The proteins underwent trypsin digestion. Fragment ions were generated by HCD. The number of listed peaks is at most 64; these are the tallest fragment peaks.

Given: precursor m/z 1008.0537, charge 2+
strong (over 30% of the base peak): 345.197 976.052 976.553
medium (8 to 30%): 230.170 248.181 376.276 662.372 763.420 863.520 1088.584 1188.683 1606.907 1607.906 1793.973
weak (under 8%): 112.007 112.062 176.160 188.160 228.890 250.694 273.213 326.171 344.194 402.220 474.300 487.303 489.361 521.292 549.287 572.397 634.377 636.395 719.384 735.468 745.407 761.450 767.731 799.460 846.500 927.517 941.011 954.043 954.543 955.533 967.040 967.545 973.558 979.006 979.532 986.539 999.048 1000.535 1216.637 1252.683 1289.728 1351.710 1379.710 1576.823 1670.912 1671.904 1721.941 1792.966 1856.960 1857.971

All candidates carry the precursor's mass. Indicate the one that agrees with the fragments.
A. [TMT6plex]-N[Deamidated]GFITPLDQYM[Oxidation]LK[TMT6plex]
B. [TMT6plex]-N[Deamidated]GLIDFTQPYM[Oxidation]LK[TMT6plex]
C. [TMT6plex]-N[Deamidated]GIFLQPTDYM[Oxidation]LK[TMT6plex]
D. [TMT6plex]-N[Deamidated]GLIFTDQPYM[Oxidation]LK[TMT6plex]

Result: A, [TMT6plex]-N[Deamidated]GFITPLDQYM[Oxidation]LK[TMT6plex].

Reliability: confident, 99%
Marked peaks:
mz,ion
976.553,prec-64(2+) isotope
976.052,prec-64(2+)
345.197,b1
230.170,cleaved tag
763.420,b5
1188.683,y8-64
1607.906,y12-64 isotope
376.276,y1
662.372,b4
1606.907,y12-64
1088.584,b8
863.520,y5-64
549.287,b3
572.397,y3-64
489.361,y2
927.517,y5
1252.683,y8
745.407,b5-18
1289.728,y9-64
521.292,a3
1351.710,a10
634.377,a4
1670.912,y12
402.220,b2
999.048,prec-18(2+)
1379.710,b10
1216.637,b9
973.558,b7
636.395,y3
326.171,internal PLD
799.460,y4